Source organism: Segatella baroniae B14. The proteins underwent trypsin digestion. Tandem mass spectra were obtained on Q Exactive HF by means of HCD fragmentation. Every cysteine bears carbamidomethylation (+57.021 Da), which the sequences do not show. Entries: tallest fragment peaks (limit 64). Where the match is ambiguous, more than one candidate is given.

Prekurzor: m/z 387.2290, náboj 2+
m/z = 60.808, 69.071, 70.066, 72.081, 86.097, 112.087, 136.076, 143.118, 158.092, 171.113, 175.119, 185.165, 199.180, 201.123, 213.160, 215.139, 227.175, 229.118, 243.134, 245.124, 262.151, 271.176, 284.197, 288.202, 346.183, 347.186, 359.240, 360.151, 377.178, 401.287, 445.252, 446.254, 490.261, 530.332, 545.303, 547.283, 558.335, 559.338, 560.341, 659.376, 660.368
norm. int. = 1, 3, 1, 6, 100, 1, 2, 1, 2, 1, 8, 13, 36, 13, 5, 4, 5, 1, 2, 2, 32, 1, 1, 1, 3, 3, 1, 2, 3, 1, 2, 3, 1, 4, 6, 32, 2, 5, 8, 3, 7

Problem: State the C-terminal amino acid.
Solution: R (arginine).

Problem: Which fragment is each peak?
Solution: imm L/I = 86.097; imm R-NH3 = 112.087; int. IG-CO = 143.118; y1-NH3 = 158.092; int. IG = 171.113; y1 = 175.119; a2 = 199.180; int. ID-CO = 201.123; b2 = 227.175; int. ID = 229.118; y2-NH3 = 245.124; y2 = 262.151; b3 = 284.197; y3-NH3 = 360.151; y3 = 377.178; y4 = 490.261; y5 = 547.283; y6 = 660.368

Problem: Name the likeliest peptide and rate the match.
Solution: IIGIDSR
Est. probability: 99%

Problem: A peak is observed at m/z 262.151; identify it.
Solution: The ion y2 gives the peak at m/z 262.151; it corresponds to the last 2 residues (SR), charge 1+.

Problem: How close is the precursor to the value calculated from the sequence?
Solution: We calculate m/z 387.2294, so the error is -1.1 ppm.